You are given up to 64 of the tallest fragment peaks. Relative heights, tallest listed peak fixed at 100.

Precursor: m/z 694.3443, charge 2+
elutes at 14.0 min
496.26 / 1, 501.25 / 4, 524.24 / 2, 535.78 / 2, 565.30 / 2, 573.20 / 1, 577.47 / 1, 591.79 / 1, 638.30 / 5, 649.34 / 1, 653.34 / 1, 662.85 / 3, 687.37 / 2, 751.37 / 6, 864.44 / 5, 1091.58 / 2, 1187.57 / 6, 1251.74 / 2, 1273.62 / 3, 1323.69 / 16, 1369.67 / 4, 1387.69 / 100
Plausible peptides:
  ISDAHLADTM(+15.99)IGK (90%)
Formula: C58H98N16O21S; Calculated monoisotopic mass: 1386.6813 Da; Mass error: -5.2 ppm; Share of listed intensity explained: 73%; Bond coverage: 5 of 12; Organism: Homo sapiens; Neutral mass: 1386.674 Da
Peaks accounted for: 1387.69 is prec | 751.37 is y_7 | 1187.57 is y_11 | 864.44 is y_8 | 501.25 is y_9 2+ | 565.30 is y_5 | 524.24 is b_5

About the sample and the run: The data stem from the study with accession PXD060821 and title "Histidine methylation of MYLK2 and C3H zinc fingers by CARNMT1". Species in the dataset: Caenorhabditis elegans and Homo sapiens. Recorded for this sample: strain: Flp-In T-REx 293 (HEK293-derived). Protease for the digest: trypsin. MS instrument: timsTOF Pro.